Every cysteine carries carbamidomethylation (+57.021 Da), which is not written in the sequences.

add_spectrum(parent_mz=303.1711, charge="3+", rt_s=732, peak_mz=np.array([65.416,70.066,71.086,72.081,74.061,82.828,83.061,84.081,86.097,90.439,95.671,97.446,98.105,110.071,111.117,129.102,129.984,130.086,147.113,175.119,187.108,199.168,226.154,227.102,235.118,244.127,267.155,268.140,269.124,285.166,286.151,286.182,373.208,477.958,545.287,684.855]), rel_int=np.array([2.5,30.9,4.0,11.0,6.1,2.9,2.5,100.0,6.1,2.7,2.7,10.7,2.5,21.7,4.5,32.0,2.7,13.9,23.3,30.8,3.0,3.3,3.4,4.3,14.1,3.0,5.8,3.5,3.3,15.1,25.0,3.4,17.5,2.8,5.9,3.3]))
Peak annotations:
- y1, 147.113
- y1++, 74.061
- y3, 373.208
- y3++, 187.108
- y5, 545.287
- b2, 226.154
- y1-H2O, 129.102
- y1-NH3, 130.086
- imm. P, 70.066
- imm. K-NH3, 84.081
- imm. H, 110.071
Best candidate: KPHTAPEK
Posterior probability: 0.90
Mods: none
Elemental formula: C40H66N12O12
Share of listed intensity explained: 60%
Bonds covered: 4 of 7
Protein: Ankyrin-2 (Ank2, Q8C8R3)
Location: 1620-1627
Protein's organism: Mus musculus

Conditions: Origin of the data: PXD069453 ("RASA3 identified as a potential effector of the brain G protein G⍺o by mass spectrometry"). Sample: Mus musculus. Sample details: material: whole brain lysate immunoprecipitate; treatment: control IgG IP; extract: gel plug in-gel tryptic digest. The digestion used trypsin. MS2 spectra: HCD, acquired on Q Exactive Plus.